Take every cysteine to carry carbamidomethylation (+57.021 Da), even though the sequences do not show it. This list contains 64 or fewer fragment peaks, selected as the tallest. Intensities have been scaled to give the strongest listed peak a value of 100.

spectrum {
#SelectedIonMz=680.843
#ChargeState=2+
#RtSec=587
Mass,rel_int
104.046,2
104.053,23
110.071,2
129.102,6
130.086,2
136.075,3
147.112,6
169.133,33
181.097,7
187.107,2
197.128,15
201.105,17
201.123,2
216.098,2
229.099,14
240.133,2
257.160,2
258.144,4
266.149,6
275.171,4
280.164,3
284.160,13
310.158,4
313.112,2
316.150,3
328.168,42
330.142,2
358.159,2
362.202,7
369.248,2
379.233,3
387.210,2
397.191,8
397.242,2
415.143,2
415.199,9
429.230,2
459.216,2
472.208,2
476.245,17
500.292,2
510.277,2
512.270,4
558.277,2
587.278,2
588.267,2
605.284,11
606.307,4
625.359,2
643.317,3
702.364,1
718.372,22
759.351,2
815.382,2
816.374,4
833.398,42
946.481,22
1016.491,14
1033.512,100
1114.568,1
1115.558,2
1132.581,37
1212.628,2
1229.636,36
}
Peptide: MPVSIDLENSQK
Match confidence: confident, 99%
Not ruled out: none
PTMs: none; Elemental formula: C57H97N15O21S; Calculated monoisotopic mass: 1359.6704 Da; Intensity explained: 92%; Cleavages seen: 11 of 11; Precursor neutral mass: 1359.671 Da
Ion assignments: 147.112: y1; 275.171: y2; 362.202: y3; 476.245: y4; 605.284: y5; 718.372: y6; 833.398: y7; 946.481: y8; 1033.512: y9; 1132.581: y10; 1229.636: y11; 229.099: b2; 328.168: b3; 415.199: b4; 129.102: y1-H2O; 130.086: y1-NH3; 257.160: y2-H2O; 258.144: y2-NH3; 459.216: y4-NH3; 587.278: y5-H2O; 815.382: y7-H2O; 816.374: y7-NH3; 1016.491: y9-NH3; 1114.568: y10-H2O; 1115.558: y10-NH3; 558.277: y10-NH3^2; 310.158: b3-H2O; 397.191: b4-H2O; 510.277: b5-H2O; 201.105: a2; 169.133: PV-CO internal; 187.107: VS internal; 197.128: PV internal; 201.123: SI internal; 216.098: SQ internal; 266.149: PVS-H2O internal; 284.160: PVS internal; 316.150: SID internal; 330.142: NSQ internal; 358.159: DLE internal; 397.242: PVSI internal; 429.230: SIDL internal; 512.270: PVSID internal; 104.053: immonium M

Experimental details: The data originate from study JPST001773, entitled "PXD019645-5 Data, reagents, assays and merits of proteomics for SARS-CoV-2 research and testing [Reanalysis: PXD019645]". The proteins had been digested by trypsin. Recorded on Orbitrap Fusion Lumos.